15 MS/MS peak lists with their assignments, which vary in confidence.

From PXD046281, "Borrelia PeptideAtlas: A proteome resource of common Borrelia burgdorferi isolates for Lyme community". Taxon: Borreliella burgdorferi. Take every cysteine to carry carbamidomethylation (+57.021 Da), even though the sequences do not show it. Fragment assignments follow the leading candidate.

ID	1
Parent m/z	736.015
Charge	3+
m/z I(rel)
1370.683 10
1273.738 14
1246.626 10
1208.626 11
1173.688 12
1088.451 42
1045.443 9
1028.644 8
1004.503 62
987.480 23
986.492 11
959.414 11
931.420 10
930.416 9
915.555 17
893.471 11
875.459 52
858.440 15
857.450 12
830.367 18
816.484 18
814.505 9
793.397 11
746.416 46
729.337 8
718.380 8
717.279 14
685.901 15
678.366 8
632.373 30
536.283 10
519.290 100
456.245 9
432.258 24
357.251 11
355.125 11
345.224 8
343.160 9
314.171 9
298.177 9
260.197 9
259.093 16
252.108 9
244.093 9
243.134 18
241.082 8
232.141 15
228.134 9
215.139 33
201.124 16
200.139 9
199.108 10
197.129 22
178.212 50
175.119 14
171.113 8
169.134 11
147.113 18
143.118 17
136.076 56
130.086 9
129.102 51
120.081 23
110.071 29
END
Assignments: no ion series assigned
Call: not identified

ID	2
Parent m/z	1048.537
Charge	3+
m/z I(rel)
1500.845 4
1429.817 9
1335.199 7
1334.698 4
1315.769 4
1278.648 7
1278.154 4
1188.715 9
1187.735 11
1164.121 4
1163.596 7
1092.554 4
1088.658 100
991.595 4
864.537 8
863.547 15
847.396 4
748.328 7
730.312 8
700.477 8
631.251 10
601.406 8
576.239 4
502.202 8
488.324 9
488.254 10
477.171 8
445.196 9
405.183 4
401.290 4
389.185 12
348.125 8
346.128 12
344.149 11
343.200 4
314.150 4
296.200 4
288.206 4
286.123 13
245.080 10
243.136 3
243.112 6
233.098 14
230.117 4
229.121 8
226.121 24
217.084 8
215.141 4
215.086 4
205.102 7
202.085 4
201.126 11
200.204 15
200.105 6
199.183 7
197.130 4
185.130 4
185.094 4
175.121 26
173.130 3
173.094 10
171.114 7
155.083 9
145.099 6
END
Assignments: no ion series assigned
Call: unassigned

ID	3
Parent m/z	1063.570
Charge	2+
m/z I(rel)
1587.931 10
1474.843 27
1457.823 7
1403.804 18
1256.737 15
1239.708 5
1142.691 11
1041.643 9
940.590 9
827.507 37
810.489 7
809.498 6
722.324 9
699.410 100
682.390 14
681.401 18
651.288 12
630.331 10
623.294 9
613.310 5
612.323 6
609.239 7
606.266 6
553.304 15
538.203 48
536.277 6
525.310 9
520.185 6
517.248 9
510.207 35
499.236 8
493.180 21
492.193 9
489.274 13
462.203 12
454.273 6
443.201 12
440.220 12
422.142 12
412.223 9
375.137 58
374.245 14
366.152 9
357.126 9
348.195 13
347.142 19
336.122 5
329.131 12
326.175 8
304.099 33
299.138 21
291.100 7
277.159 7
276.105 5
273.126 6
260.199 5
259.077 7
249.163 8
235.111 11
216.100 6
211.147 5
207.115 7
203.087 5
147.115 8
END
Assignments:
147.115 → y1 +K
260.199 → y2 +L
374.245 → y3 +N
489.274 → y4 +D
699.410 → y6 +PL
827.507 → y7 +K
940.590 → y8 +I
1041.643 → y9 +T
1142.691 → y10 +T
1256.737 → y11 +N
1403.804 → y12 +F
1474.843 → y13 +A
1587.931 → y14 +I
304.099 → b3 +N(deam)GM
375.137 → b4 +A
538.203 → b5 +Y
651.288 → b6 +I
722.324 → b7 +A
681.401 → y6-H2O
682.390 → y6-NH3
809.498 → y7-H2O
810.489 → y7-NH3
1239.708 → y11-NH3
1457.823 → y13-NH3
357.126 → b4-H2O
276.105 → a3
347.142 → a4
510.207 → a5
623.294 → a6
203.087 → internal MA
207.115 → internal AY-CO
211.147 → internal PL
216.100 → internal NT
235.111 → internal AY
249.163 → internal YI-CO
277.159 → internal YI
326.175 → internal PLD
348.195 → internal AYI
366.152 → internal MAY
440.220 → internal PLDN
454.273 → internal KPLD
553.304 → internal PLDNL
Call: N(deam)GMAYIAFNTTIKPLDNLK selected as M+1
Chance of being right: 99%
Chemical formula: C96H153N23O29S
Intensity explained: 77%

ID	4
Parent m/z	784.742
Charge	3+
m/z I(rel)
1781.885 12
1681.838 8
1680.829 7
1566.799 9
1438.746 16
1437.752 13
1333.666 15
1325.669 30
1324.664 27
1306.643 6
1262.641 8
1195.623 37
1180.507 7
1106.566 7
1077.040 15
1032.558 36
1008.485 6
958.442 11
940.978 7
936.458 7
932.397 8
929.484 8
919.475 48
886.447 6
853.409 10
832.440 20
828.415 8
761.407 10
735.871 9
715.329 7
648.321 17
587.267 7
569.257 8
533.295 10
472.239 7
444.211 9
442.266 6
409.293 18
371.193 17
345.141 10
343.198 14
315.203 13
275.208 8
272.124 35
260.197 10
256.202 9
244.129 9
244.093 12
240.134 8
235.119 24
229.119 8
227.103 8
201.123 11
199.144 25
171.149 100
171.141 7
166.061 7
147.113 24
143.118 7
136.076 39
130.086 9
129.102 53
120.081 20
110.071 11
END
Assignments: no ion series assigned
Call: unknown

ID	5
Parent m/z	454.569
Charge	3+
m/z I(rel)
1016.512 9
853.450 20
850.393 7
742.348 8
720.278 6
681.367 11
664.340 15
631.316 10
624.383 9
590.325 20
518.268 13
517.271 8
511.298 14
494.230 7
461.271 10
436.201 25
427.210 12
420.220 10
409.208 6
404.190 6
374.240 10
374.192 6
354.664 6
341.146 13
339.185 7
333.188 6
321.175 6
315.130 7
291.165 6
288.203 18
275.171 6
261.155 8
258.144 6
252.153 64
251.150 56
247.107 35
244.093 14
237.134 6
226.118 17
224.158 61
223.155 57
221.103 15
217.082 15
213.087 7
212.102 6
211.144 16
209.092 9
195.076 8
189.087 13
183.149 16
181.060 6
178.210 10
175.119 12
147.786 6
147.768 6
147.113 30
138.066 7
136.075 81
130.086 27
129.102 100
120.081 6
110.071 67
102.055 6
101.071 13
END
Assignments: no ion series assigned
Call: no peptide assigned

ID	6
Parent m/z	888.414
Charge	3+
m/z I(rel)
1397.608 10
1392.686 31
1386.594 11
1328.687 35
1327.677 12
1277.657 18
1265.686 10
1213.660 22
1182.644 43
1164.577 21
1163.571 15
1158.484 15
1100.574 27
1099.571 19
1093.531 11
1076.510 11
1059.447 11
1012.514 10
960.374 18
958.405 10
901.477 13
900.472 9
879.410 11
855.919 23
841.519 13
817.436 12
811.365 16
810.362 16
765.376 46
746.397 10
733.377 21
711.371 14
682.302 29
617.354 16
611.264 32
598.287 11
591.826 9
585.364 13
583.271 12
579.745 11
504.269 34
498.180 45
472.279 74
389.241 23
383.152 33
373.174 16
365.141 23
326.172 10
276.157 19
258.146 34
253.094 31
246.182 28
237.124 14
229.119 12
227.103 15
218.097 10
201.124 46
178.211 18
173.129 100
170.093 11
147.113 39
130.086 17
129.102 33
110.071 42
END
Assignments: no ion series assigned
Call: no reliable match

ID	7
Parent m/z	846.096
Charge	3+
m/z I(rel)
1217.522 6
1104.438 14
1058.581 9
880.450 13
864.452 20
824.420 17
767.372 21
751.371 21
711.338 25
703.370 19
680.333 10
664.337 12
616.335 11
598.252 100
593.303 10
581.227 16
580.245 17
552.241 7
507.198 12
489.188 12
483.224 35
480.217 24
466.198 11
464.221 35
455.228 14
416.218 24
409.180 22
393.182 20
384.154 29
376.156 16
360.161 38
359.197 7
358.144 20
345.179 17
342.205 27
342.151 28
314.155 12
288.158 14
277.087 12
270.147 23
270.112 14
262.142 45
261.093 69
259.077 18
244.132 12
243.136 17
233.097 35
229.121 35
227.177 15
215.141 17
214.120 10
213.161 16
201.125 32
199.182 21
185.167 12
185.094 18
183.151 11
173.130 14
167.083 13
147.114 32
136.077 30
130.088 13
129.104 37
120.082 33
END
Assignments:
147.114 → y1 +K
262.142 → y2 +D
393.182 → y3 +M
464.221 → y4 +A
664.337 → y6 +SI
751.371 → y7 +S
864.452 → y8 +I
277.087 → b2 +EM(ox)
376.156 → b3 +V
507.198 → b4 +M
1104.438 → b10
1217.522 → b11 +I
129.104 → y1-H2O
130.088 → y1-NH3
244.132 → y2-H2O
259.077 → b2-H2O
358.144 → b3-H2O
489.188 → b4-H2O
824.420 → precursor-CH4SO(3+)
270.112 → internal PGD
270.147 → internal ISS-H2O
288.158 → internal ISS
342.205 → internal DII
359.197 → internal SSIA
384.154 → internal PGDN
483.224 → internal PGDNV
598.252 → internal PGDNVD
Call: EM(ox)VMPGDNVDIIVELISSIAMDK selected as M+1
Chance of being right: 75%
Other candidates: EMVM(ox)PGDNVDIIVELISSIAMDK selected as M+1 - 20%

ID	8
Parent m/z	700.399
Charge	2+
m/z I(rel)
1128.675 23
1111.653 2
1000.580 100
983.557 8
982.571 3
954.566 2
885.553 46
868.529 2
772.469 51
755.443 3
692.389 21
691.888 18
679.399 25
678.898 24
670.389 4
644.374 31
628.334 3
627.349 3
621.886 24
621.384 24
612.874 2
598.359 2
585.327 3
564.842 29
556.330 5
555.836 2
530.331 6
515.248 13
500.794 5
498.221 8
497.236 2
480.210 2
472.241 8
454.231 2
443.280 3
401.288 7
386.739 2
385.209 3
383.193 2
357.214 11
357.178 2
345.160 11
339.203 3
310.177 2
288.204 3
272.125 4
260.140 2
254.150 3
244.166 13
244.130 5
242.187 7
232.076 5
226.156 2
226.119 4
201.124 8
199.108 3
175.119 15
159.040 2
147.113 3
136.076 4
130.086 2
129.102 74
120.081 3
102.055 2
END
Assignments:
175.119 → y1 +R
288.204 → y2 +I
401.288 → y3 +L
530.331 → y4 +E
644.374 → y5 +N
772.469 → y6 +K
386.739 → y6(2+)
885.553 → y7 +I
443.280 → y7(2+)
1000.580 → y8 +D
500.794 → y8(2+)
1128.675 → y9 +K
564.842 → y9(2+)
621.384 → y10(2+) +I
868.529 → y7-NH3
982.571 → y8-H2O
983.557 → y8-NH3
1111.653 → y9-NH3
555.836 → y9-H2O(2+)
556.330 → y9-NH3(2+)
612.874 → y10-NH3(2+)
242.187 → internal IK
244.130 → internal KD
357.178 → internal NEL
357.214 → internal IKD
102.055 → immonium E
621.886 → y10(2+) 13C
Call: (ac)-DIKDIKNELIR selected as M+1
Chance of being right: 90%
Chemical formula: C61H107N17O20
Intensity explained: 59%

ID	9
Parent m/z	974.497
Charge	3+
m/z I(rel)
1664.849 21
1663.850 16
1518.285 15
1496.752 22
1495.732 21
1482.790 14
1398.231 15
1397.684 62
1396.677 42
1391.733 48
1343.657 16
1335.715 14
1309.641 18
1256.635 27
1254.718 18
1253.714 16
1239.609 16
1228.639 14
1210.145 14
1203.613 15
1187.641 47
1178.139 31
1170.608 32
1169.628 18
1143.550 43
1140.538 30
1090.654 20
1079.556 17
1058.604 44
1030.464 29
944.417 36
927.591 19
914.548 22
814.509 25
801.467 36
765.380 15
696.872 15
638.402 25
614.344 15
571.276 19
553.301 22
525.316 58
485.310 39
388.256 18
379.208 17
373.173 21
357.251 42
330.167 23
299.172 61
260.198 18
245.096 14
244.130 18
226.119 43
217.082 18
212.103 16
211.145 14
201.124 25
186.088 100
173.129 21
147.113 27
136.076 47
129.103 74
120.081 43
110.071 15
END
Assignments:
147.113 → y1 +K
260.198 → y2 +I
388.256 → y3 +Q
525.316 → y4 +H
638.402 → y5 +I
801.467 → y6 +Y
914.548 → y7 +I
1058.604 → y9 +GS
1187.641 → y10 +E
1391.733 → y12 +GF
1663.850 → y15 +SNA
1030.464 → b8
1143.550 → b9 +I
1256.635 → b10 +I
1343.657 → b11 +S
129.103 → y1-H2O
1169.628 → y10-H2O
1170.608 → y10-NH3
1079.556 → b9-CH4SO
1239.609 → b10-NH3
1228.639 → a10
379.208 → internal IHQ
110.071 → immonium H
120.081 → immonium F
136.076 → immonium Y
1664.849 → y15 13C
Call: (ac)-SLEEPM(ox)RQ(deam)IISNAGFEGSIYIHQIK selected as M+2
Chance of being right: 98%
Chemical formula: C129H203N33O42S
Intensity explained: 44%

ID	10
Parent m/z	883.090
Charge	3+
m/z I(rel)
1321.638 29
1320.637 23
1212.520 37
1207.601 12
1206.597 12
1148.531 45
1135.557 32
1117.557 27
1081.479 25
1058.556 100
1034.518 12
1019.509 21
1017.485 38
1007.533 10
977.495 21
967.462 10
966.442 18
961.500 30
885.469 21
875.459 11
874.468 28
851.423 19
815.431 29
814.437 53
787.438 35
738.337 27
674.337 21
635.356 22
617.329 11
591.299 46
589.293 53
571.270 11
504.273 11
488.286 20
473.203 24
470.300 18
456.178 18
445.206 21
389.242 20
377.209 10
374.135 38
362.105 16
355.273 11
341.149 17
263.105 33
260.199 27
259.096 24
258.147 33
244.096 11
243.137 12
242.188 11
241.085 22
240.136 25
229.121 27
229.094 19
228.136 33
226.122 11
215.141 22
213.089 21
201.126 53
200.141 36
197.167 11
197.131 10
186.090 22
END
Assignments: no ion series assigned
Call: not identified

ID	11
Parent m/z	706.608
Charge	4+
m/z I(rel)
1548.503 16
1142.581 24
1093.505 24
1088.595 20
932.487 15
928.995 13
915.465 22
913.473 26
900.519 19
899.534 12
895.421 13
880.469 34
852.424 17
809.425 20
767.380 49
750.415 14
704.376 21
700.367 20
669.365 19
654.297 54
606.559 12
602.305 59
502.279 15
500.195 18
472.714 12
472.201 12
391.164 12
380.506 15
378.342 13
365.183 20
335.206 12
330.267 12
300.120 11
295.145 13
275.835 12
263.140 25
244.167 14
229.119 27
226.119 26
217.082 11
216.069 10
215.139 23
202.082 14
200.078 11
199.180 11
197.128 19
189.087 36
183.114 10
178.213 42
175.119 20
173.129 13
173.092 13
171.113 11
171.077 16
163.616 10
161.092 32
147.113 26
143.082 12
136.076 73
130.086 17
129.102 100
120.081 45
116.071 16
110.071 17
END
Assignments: no ion series assigned
Call: no reliable match

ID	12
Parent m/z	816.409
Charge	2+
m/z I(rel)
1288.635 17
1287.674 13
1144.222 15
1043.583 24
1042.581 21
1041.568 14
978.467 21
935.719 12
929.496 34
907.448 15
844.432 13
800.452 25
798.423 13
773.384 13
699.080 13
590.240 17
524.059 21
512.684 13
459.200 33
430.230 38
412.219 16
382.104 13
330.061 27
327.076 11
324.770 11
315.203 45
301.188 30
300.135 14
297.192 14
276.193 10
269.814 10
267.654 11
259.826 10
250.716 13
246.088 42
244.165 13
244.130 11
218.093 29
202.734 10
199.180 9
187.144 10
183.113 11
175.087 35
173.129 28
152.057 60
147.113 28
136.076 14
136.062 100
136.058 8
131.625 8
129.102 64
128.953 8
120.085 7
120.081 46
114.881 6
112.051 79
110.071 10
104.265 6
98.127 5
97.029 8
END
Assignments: no ion series assigned
Call: not identified

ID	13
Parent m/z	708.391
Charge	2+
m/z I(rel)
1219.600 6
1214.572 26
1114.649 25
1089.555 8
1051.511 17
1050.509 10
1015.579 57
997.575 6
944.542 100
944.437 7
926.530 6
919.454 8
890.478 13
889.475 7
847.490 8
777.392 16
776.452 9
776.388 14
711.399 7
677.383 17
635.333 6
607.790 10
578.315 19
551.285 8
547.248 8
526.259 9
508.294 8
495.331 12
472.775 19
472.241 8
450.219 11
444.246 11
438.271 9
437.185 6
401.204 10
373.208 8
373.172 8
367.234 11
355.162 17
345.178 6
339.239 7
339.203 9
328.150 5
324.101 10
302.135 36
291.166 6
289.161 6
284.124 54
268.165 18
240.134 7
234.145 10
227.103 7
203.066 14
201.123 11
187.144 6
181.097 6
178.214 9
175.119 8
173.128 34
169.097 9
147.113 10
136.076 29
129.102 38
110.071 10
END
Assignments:
147.113 → y1 +K
234.145 → y2 +S
450.219 → y4 +SE
578.315 → y5 +K
677.383 → y6 +V
776.452 → y7 +V
847.490 → y8 +A
944.542 → y9 +P
472.775 → y9(2+)
1015.579 → y10 +A
508.294 → y10(2+)
1114.649 → y11 +V
203.066 → b2 +N(deam)S
302.135 → b3 +V
401.204 → b4 +V
472.241 → b5 +A
635.333 → b13(2+)
129.102 → y1-H2O
345.178 → y3-H2O
926.530 → y9-H2O
997.575 → y10-H2O
284.124 → b3-H2O
551.285 → b6-H2O
373.208 → a4
444.246 → a5
169.097 → internal AP
240.134 → internal APA
268.165 → internal VAP
339.203 → internal VAPA
367.234 → internal VVAP
495.331 → internal PAVVK
Call: N(deam)SVVAPAVVKSESK
Chance of being right: 99%
Chemical formula: C61H106N16O22
Intensity explained: 61%

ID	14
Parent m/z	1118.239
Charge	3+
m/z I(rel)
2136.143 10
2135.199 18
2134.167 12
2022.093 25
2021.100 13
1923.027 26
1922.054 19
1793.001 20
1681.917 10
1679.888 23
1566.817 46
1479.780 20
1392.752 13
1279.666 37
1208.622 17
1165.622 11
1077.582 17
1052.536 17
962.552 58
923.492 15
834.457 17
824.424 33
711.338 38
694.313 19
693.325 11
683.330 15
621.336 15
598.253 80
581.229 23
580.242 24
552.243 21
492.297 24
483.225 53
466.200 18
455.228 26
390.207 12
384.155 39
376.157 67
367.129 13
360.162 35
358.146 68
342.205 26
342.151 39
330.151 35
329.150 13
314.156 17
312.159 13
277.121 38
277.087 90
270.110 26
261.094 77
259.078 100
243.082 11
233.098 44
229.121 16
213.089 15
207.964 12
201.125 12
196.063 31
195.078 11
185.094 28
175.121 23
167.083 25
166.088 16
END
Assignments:
175.121 → y1 +R
492.297 → y4 +FAV
621.336 → y5 +E
834.457 → y7 +NV
962.552 → y8 +K
1077.582 → y9 +D
1208.622 → y10 +M
1279.666 → y11 +A
1392.752 → y12 +I
1479.780 → y13 +S
1566.817 → y14 +S
1679.888 → y15 +I
1793.001 → y16 +L
1922.054 → y17 +E
2021.100 → y18 +V
2134.167 → y19 +I
277.087 → b2 +EM(ox)
376.157 → b3 +V
213.089 → b2-CH4SO
259.078 → b2-H2O
312.159 → b3-CH4SO
358.146 → b3-H2O
270.110 → internal PGD
329.150 → internal DNV
342.205 → internal DII
384.155 → internal PGDN
483.225 → internal PGDNV
598.253 → internal PGDNVD
1923.027 → y17 13C
2022.093 → y18 13C
2135.199 → y19 13C
Call: EM(ox)VMPGDNVDIIVELISSIAMDKNVEFAVR selected as M+2
Chance of being right: 70%
Other candidates: EM(ox)VMPGDN(deam)VDIIVELISSIAMDKNVEFAVR selected as M+1 - 20%

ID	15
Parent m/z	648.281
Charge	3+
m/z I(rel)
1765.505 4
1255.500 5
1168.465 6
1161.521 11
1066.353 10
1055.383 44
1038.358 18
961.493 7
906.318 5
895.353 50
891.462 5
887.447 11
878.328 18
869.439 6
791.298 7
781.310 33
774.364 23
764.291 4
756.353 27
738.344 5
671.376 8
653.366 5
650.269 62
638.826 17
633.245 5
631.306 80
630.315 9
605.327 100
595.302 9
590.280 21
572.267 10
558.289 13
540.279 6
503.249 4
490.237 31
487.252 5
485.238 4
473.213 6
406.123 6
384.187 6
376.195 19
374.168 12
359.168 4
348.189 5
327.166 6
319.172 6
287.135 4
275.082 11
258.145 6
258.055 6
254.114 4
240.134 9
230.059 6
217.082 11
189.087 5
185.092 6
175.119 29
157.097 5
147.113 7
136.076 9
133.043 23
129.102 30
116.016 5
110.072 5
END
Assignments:
175.119 → y1 +R
319.172 → y3 +SG
376.195 → y4 +G
490.237 → y5 +N
650.269 → y6 +C
781.310 → y7 +M
895.353 → y8 +N
1055.383 → y9 +C
1168.465 → y10 +I
1255.500 → y11 +S
217.082 → b2 +SE
503.249 → b5 +KGT
590.280 → b6 +S
774.364 → b8 +PS
887.447 → b9 +I
1161.521 → b11 +CN
359.168 → y4-NH3
473.213 → y5-NH3
633.245 → y6-NH3
878.328 → y8-NH3
1038.358 → y9-NH3
327.166 → b3-H2O
384.187 → b4-H2O
485.238 → b5-H2O
572.267 → b6-H2O
756.353 → b8-H2O
869.439 → b9-H2O
189.087 → a2
157.097 → internal SP-CO
185.092 → internal SP
240.134 → internal EK-H2O
258.145 → internal EK
275.082 → internal CN
406.123 → internal CNM
133.043 → immonium C(cam)
Call: SEKGTSPSICNMCNGSGR selected as M+1
Chance of being right: 99%
Chemical formula: C73H124N26O30S3
Intensity explained: 58%